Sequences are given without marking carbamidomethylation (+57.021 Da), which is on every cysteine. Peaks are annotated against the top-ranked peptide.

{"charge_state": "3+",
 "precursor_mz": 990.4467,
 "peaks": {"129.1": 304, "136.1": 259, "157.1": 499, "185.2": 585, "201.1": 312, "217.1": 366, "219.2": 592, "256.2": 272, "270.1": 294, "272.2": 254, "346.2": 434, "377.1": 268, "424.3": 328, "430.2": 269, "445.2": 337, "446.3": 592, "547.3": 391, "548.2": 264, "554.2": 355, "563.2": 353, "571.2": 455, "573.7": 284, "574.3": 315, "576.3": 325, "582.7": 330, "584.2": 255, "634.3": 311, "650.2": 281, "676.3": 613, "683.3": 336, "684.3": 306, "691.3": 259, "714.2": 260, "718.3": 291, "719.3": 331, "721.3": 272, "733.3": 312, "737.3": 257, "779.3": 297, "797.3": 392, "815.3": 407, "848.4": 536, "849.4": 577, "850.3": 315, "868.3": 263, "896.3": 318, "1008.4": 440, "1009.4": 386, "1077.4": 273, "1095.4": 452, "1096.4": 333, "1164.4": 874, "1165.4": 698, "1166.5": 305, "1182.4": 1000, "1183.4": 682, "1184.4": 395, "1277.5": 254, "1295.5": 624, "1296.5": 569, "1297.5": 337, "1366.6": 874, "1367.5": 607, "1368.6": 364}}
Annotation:
mz,ion
136.1,Y immonium
219.2,y2
272.2,y3-H2O
446.3,b4
547.3,b5
676.3,b6
718.3,b14-H2O^2+
733.3,b7
848.4,b8
1008.4,b9
1077.4,b10-H2O
1095.4,b10
1096.4,b10 isotope
1164.4,b11-H2O
1165.4,b11-H2O isotope
1182.4,b11
1183.4,b11 isotope
1277.5,b12-H2O
1295.5,b12
1296.5,b12 isotope
1366.6,b13
1367.5,b13 isotope
What it could be: {"KMSVTEGDCSSLASECAGYFDTVIAAIS": "90%"}
Elemental formula: C124H197N31O47S3 | Calculated mass: 2968.3140 Da | Bond coverage: 11 of 27 | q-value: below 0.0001

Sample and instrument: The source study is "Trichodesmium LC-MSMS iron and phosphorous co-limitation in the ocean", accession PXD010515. In terms of species, the sample is from Trichodesmium erythraeum IMS101. Experimental condition: strain: IMS101. The digestion used trypsin. Measurements were performed with Orbitrap Fusion as the instrument. Low-resolution MS/MS; allow 0.5 m/z on fragment masses.